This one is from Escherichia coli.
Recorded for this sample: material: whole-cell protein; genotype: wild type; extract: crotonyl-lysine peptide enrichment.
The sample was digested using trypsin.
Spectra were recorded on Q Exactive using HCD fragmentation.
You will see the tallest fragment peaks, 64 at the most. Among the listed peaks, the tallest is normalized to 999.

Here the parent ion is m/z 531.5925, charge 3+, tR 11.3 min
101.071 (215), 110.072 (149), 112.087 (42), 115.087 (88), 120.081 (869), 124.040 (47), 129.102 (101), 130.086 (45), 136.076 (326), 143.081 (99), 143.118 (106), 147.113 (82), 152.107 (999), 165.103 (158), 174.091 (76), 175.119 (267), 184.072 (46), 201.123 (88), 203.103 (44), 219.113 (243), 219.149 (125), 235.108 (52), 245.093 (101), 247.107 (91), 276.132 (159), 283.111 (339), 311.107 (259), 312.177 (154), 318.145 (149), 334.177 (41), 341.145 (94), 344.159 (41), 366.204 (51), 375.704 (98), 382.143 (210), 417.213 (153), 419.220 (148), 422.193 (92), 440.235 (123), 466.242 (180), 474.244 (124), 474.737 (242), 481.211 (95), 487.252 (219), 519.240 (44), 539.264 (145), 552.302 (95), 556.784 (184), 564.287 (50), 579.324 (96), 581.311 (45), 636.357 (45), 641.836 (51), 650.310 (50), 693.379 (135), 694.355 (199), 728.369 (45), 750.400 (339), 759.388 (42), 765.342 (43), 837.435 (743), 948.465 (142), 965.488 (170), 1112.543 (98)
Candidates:
1. M[Oxidation]YAVFQSGGK[Crotonyl]QHR: high
Theoretical neutral mass: 1591.7565 Da
Precursor mass error: -0.5 ppm
Intensity explained: 60%
Cleavages seen: 11 of 12
Protein: Large ribosomal subunit protein bL21 (rplU, P0AG49)
Protein positions: 1-13
Observed mass: 1591.756 Da
Residues the ladder does not order: M1-Y2
Interpreted peaks:
mz,ion
175.119,y1
312.177,y2
440.235,y3
636.357,y4
693.379,y5
750.400,y6
375.704,y6^2+
837.435,y7
419.220,y7^2+
965.488,y8
556.784,y9^2+
641.836,y11^2+
311.107,b2
382.143,b3
481.211,b4
948.465,y8-NH3
474.244,y8-H2O^2+
474.737,y8-NH3^2+
247.107,b2-CH4SO
318.145,b3-CH4SO
417.213,b4-CH4SO
283.111,a2
235.108,internal-YA
276.132,internal-FQ
334.177,internal-YAV
101.071,Q immonium
110.072,H immonium
112.087,R-NH3 immonium
120.081,F immonium
136.076,Y immonium